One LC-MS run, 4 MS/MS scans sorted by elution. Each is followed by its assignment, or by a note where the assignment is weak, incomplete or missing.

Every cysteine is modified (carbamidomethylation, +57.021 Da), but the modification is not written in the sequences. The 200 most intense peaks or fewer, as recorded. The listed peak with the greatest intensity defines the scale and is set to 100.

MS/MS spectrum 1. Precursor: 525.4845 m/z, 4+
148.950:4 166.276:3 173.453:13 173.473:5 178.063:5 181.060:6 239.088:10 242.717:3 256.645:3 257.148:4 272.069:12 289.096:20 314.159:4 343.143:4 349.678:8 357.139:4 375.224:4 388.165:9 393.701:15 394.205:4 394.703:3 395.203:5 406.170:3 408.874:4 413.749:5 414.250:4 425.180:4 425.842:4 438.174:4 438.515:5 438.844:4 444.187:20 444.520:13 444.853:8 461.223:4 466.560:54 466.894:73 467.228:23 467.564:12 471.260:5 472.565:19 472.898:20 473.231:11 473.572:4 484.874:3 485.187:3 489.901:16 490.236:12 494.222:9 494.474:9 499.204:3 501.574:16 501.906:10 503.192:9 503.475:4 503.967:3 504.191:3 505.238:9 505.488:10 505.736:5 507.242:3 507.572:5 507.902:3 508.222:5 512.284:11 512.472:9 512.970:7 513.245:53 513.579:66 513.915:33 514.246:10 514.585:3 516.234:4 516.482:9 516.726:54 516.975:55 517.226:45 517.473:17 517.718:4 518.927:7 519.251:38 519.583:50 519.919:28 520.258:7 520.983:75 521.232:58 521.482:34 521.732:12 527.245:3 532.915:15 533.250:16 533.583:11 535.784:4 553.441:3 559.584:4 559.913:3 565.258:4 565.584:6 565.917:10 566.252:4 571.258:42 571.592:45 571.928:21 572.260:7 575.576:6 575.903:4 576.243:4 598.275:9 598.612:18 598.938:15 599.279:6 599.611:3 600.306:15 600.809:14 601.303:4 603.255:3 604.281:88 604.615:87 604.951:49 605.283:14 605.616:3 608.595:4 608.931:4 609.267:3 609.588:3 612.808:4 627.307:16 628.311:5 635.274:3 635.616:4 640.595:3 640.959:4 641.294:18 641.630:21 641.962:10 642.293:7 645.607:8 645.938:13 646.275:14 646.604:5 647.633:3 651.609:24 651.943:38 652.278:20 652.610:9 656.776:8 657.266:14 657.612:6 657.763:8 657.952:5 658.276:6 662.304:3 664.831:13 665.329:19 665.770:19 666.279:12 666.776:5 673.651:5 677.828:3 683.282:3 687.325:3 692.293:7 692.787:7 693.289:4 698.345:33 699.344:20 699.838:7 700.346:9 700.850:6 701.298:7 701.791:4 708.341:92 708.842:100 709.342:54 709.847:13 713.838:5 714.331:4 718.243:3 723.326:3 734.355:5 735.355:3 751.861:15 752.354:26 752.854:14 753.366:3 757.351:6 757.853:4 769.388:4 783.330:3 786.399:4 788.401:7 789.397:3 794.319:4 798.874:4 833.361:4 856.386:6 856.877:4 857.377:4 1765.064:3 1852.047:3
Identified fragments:
* 375.22 = y3+ +VEK
* 512.28 = y4+ +H
* 256.65 = y4++
* 627.31 = y5+ +N[+0.9840]
* 314.16 = y5++
* 698.35 = y6+ +A
* 349.68 = y6++
* 769.39 = y7+ +A
* 612.81 = y11++
* 408.87 = y11+++
* 734.36 = y13++ +NE
* 489.90 = y13+++
* 798.87 = y14++ +E
* 532.92 = y14+++
* 856.39 = y15++ +D
* 571.26 = y15+++
* 604.28 = y16+++ +V
* 289.10 = b2+ +CQ
* 388.17 = b3+ +V
* 503.19 = b4+ +D
* 665.77 = b11++
* 701.30 = b12++ +A
* 794.32 = b14++ +AN[+0.9840]
* 575.58 = b15+++ +H
* 608.60 = b16+++ +V
* 651.61 = b17+++ +E
* 752.35 = y7-NH3+
* 272.07 = b2-NH3+
* 485.19 = b4-H2O+
* 656.78 = b11-H2O++
* 657.27 = b11-NH3++
* 692.29 = b12-H2O++
* 692.79 = b12-NH3++
* 520.98 = precursor-H2O++++
* 521.23 = precursor-NH3++++
* 490.24 = y13+++ iso1
* 504.19 = b4+ iso1
* 521.48 = precursor-NH3++++ iso1
* 521.73 = precursor-NH3++++ iso2
* 533.25 = y14+++ iso1
* 533.58 = y14+++ iso2
* 571.59 = y15+++ iso1
* 571.93 = y15+++ iso2
* 572.26 = y15+++ iso3
* 604.62 = y16+++ iso1
* 604.95 = y16+++ iso2
* 605.28 = y16+++ iso3
* 608.93 = b16+++ iso1
* 609.27 = b16+++ iso2
* 628.31 = y5+ iso1
* 651.94 = b17+++ iso1
* 652.28 = b17+++ iso2
* 652.61 = b17+++ iso3
* 657.76 = b11-NH3++ iso1
* 693.29 = b12-NH3++ iso1
* 699.34 = y6+ iso1
* 700.35 = y6+ iso2
Leading candidate: CQVDENERQNGAAN[+0.9840]HVEK (firm, 99%)

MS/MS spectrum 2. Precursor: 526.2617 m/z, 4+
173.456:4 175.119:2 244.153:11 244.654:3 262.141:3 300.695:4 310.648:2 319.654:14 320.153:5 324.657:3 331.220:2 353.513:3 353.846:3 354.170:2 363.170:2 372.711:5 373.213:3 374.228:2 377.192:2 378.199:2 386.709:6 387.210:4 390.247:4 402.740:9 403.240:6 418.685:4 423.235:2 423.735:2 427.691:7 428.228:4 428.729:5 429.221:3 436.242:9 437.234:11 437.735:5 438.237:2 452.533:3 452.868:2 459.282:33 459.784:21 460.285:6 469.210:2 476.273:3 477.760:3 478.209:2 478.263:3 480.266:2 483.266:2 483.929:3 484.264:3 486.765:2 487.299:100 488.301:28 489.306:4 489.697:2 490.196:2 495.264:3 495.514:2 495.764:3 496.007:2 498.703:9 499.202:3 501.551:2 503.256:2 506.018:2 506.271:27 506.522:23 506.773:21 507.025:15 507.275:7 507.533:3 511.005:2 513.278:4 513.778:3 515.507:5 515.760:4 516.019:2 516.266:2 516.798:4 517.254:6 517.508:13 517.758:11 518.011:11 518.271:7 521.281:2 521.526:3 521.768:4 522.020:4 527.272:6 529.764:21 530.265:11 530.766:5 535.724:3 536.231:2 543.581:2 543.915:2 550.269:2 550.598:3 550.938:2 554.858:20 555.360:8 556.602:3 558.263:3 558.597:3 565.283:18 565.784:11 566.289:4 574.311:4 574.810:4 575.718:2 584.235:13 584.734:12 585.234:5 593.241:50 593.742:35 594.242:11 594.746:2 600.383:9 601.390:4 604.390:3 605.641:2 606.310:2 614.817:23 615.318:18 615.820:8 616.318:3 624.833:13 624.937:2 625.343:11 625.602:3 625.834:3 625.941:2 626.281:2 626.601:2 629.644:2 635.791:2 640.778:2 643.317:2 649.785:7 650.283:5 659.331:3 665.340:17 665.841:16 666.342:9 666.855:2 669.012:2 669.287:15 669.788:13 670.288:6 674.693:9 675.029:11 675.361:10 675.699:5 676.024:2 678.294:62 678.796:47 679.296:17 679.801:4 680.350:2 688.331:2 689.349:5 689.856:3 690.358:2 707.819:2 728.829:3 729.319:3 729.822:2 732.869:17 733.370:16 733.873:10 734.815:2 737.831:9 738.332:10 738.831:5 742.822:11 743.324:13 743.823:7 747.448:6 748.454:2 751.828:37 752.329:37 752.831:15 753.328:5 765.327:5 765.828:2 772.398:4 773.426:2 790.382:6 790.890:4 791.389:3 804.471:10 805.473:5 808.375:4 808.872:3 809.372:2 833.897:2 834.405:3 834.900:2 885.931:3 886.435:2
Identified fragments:
* 175.12 = y1+ +R
* 390.25 = y3+ +SK
* 487.30 = y4+ +P
* 244.15 = y4++
* 600.38 = y5+ +I
* 300.70 = y5++
* 747.45 = y6+ +F
* 374.23 = y6++
* 804.47 = y7+ +G
* 402.74 = y7++
* 459.28 = y8++ +I
* 516.80 = y9++ +D
* 574.31 = y10++ +D
* 624.83 = y11++ +T
* 689.35 = y12++ +E
* 732.87 = y13++ +S
* 790.38 = y14++ +D
* 833.90 = y15++ +S
* 436.24 = b3+ +[+43.0058]-RVH
* 262.14 = b4++ +S
* 319.65 = b5++ +D
* 363.17 = b6++ +S
* 427.69 = b7++ +E
* 535.72 = b9++ +TD
* 593.24 = b10++ +D
* 649.79 = b11++ +I
* 678.29 = b12++ +G
* 452.53 = b12+++
* 751.83 = b13++ +F
* 501.55 = b13+++
* 808.38 = b14++ +I
* 680.35 = y12-H2O++
* 310.65 = b5-H2O++
* 418.69 = b7-H2O++
* 469.21 = b8-H2O++
* 584.24 = b10-H2O++
* 640.78 = b11-H2O++
* 669.29 = b12-H2O++
* 742.82 = b13-H2O++
* 244.65 = y4++ iso1
* 320.15 = b5++ iso1
* 403.24 = y7++ iso1
* 452.87 = b12+++ iso1
* 459.78 = y8++ iso1
* 460.29 = y8++ iso2
* 488.30 = y4+ iso1
* 489.31 = y4+ iso2
* 574.81 = y10++ iso1
* 584.73 = b10-H2O++ iso1
* 585.23 = b10-H2O++ iso2
* 593.74 = b10++ iso1
* 594.24 = b10++ iso2
* 594.75 = b10++ iso3
* 601.39 = y5+ iso1
* 650.28 = b11++ iso1
* 669.79 = b12-H2O++ iso1
* 670.29 = b12-H2O++ iso2
* 678.80 = b12++ iso1
* 679.30 = b12++ iso2
* 679.80 = b12++ iso3
* 689.86 = y12++ iso1
* 690.36 = y12++ iso2
* 733.37 = y13++ iso1
* 733.87 = y13++ iso2
* 743.32 = b13-H2O++ iso1
* 743.82 = b13-H2O++ iso2
* 748.45 = y6+ iso1
* 752.33 = b13++ iso1
* 752.83 = b13++ iso2
* 753.33 = b13++ iso3
* 790.89 = y14++ iso1
* 791.39 = y14++ iso2
* 805.47 = y7+ iso1
* 808.87 = b14++ iso1
* 809.37 = b14++ iso2
* 834.41 = y15++ iso1
* 834.90 = y15++ iso2
Leading candidate: [+43.0058]-RVHSDSETDDIGFIPSKR (tentative, 55%)

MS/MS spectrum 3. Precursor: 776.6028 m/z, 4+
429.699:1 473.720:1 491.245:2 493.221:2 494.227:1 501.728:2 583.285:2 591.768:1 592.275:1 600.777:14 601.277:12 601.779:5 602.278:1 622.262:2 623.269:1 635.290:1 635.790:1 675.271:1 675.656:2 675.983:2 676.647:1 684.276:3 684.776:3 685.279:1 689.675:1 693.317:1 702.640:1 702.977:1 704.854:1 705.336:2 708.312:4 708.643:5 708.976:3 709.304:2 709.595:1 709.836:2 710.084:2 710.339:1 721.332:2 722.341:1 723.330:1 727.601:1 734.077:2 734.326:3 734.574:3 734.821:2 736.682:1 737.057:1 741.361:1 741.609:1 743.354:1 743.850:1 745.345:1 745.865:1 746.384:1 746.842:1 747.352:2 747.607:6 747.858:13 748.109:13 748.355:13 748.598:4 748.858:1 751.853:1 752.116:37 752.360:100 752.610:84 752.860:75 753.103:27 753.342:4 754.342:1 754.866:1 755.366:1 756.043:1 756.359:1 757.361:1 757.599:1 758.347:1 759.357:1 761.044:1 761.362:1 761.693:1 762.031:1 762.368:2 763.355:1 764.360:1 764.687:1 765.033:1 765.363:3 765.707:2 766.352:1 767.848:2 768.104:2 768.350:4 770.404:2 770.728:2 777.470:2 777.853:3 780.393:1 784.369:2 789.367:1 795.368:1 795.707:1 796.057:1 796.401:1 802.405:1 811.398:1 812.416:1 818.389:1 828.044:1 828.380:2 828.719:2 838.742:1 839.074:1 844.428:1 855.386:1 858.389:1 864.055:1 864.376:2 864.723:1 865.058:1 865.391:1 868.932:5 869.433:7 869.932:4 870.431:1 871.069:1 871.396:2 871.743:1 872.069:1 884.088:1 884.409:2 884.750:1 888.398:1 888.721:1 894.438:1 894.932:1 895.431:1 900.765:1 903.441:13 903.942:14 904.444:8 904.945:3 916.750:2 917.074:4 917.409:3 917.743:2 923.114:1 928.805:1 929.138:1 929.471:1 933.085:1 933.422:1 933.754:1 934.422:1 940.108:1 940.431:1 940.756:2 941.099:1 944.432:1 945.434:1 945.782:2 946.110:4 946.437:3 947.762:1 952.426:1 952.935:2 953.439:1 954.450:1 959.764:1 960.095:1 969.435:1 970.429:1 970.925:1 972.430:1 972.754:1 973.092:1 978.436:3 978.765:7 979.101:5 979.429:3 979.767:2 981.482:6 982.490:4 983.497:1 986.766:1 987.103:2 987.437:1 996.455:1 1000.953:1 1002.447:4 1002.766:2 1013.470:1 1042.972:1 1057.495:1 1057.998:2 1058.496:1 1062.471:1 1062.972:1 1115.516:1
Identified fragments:
* 493.22 = y3+ +WCK
* 622.26 = y4+ +E
* 721.33 = y5+ +V
* 858.39 = y6+ +H
* 429.70 = y6++
* 1002.45 = y8+ +GS
* 501.73 = y8++
* 600.78 = y10++ +PT
* 684.28 = y11++ +S[+79.9663]
* 708.31 = y18+++
* 864.06 = y22+++
* 916.75 = y24+++ +SA
* 978.44 = y27+++ +GGA
* 734.08 = y27++++
* 844.43 = b10+
* 981.48 = b11+ +H
* 491.25 = b11++
* 583.29 = b13++ +PS
* 754.87 = b16++ +IET
* 868.93 = b18++ +LD
* 952.43 = b19++ +S[+79.9663]
* 635.29 = b19+++
* 1000.95 = b20++ +P
* 828.04 = b25+++
* 871.07 = b26+++ +E
* 933.09 = b27+++ +W
* 591.77 = y10-H2O++
* 675.27 = y11-H2O++
* 864.38 = y15-H3PO4++
* 745.87 = b16-H2O++
* 802.41 = b17-H2O++
* 903.44 = b19-H3PO4++
* 1042.97 = b21-NH3++
* 752.12 = precursor-H3PO4++++
* 494.23 = y3+ iso1
* 592.28 = y10-H2O++ iso1
* 601.28 = y10++ iso1
* 601.78 = y10++ iso2
* 602.28 = y10++ iso3
* 623.27 = y4+ iso1
* 684.78 = y11++ iso1
* 685.28 = y11++ iso2
* 708.64 = y18+++ iso1
* 708.98 = y18+++ iso2
* 722.34 = y5+ iso1
* 734.33 = y27++++ iso1
* 734.57 = y27++++ iso2
* 734.82 = y27++++ iso3
* 755.37 = b16++ iso1
* 828.38 = b25+++ iso1
* 828.72 = b25+++ iso2
* 869.43 = b18++ iso1
* 869.93 = b18++ iso2
* 870.43 = b18++ iso3
* 871.40 = b26+++ iso1
* 903.94 = b19-H3PO4++ iso1
* 904.44 = b19-H3PO4++ iso2
* 904.95 = b19-H3PO4++ iso3
* 933.42 = b27+++ iso1
* 933.75 = b27+++ iso2
* 952.94 = b19++ iso1
* 953.44 = b19++ iso2
* 978.77 = y27+++ iso1
* 979.10 = y27+++ iso2
* 979.43 = y27+++ iso3
* 982.49 = b11+ iso1
* 983.50 = b11+ iso2
Leading candidate: VAGGASASSRHPSIETLDS[+79.9663]PTGSHVEWCK (firm, 98%)

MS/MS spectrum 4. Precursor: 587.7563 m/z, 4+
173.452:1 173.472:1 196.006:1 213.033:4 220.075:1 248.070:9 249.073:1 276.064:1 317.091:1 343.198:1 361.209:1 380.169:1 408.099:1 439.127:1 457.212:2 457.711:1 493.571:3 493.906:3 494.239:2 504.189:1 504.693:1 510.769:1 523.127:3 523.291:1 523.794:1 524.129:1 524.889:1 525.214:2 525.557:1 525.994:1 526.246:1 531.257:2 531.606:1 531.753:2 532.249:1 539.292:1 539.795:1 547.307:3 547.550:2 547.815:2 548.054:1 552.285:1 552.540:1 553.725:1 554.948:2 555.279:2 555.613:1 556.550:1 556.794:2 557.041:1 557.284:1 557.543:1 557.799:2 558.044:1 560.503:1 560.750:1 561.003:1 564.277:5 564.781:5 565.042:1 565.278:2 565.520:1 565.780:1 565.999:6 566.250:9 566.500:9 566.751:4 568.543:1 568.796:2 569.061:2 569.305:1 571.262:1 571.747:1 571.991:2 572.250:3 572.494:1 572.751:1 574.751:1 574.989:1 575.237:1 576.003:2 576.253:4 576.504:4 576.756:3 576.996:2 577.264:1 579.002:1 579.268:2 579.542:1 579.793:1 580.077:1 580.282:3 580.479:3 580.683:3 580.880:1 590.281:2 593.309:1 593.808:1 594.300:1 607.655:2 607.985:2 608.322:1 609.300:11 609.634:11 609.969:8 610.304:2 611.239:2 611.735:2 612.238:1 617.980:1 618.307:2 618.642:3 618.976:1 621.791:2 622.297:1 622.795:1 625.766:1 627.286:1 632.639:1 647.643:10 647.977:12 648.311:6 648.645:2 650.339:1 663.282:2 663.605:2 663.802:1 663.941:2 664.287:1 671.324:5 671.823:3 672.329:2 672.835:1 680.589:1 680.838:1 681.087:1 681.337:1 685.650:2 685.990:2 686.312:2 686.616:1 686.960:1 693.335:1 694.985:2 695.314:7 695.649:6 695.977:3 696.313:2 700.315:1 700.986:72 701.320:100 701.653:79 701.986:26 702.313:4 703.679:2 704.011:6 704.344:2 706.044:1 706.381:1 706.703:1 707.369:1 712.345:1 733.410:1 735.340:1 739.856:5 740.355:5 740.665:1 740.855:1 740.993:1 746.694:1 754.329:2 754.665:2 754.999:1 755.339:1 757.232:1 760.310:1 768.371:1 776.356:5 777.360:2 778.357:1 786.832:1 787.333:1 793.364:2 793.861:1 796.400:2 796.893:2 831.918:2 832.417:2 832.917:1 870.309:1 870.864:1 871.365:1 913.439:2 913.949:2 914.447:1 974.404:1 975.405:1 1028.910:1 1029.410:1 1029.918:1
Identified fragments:
* 361.21 = y3+ +S[+27.9949]VK
* 590.28 = y5+ +ND
* 776.36 = y6+ +W
* 457.21 = y7++ +H
* 564.28 = y9++ +IT
* 621.79 = y10++ +D
* 671.32 = y11++ +V
* 739.86 = y12++ +H
* 493.57 = y12+++
* 796.40 = y13++ +L
* 831.92 = y14++ +A
* 554.95 = y14+++
* 913.44 = y15++ +Y
* 609.30 = y15+++
* 647.64 = y16+++ +D
* 700.99 = y17+++ +C
* 525.99 = y17++++
* 754.33 = y18+++ +C
* 566.00 = y18++++
* 248.07 = b2+ +SC
* 408.10 = b3+ +C
* 523.13 = b4+ +D
* 757.23 = b6+ +YA
* 870.31 = b7+ +L
* 504.19 = b8++ +H
* 553.73 = b9++ +V
* 611.24 = b10++ +D
* 786.83 = b13++ +ITH
* 524.89 = b13+++
* 343.20 = y3-H2O+
* 380.17 = y6-NH3++
* 870.86 = b14-H2O++
* 220.08 = a2+
* 276.06 = internal-CD
* 439.13 = internal-CDY
* 249.07 = b2+ iso1
* 457.71 = y7++ iso1
* 493.91 = y12+++ iso1
* 494.24 = y12+++ iso2
* 504.69 = b8++ iso1
* 524.13 = b4+ iso1
* 526.25 = y17++++ iso1
* 555.28 = y14+++ iso1
* 555.61 = y14+++ iso2
* 564.78 = y9++ iso1
* 565.28 = y9++ iso2
* 565.78 = y9++ iso3
* 566.25 = y18++++ iso1
* 566.50 = y18++++ iso2
* 566.75 = y18++++ iso3
* 609.63 = y15+++ iso1
* 609.97 = y15+++ iso2
* 610.30 = y15+++ iso3
* 611.74 = b10++ iso1
* 612.24 = b10++ iso2
* 622.30 = y10++ iso1
* 622.80 = y10++ iso2
* 647.98 = y16+++ iso1
* 648.31 = y16+++ iso2
* 648.65 = y16+++ iso3
* 671.82 = y11++ iso1
* 672.33 = y11++ iso2
* 672.84 = y11++ iso3
* 701.32 = y17+++ iso1
* 701.65 = y17+++ iso2
* 701.99 = y17+++ iso3
* 740.36 = y12++ iso1
* 740.86 = y12++ iso2
* 754.67 = y18+++ iso1
* 755.00 = y18+++ iso2
* 755.34 = y18+++ iso3
* 777.36 = y6+ iso1
* 778.36 = y6+ iso2
* 787.33 = b13++ iso1
* 832.42 = y14++ iso1
* 832.92 = y14++ iso2
* 871.37 = b14-H2O++ iso1
Leading candidate: SCCDYALHVDITHWNDS[+27.9949]VK (good, 85%)

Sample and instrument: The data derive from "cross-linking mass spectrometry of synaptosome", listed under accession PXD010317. Sampled organism(s): Mus musculus. Cross-linking mass spectrometry with the MS-cleavable cross-linker DSSO was used to map protein-protein interactions and complex architecture in synaptosome and microsome fractions from mouse hippocampus and cerebellum. Each preparation was fractionated by strong cation exchange and the later, higher-charged fractions were analysed by LC-MS. The sample: run type: fraction series; strain: C57BL/6; material: hippocampus; extract: synaptosome fraction; treatment: DSSO cross-linking; fraction: SCX fraction 18. Protein digestion was performed with trypsin. Mass spectrometer: LTQ Orbitrap Elite. Fragmentation method: CID.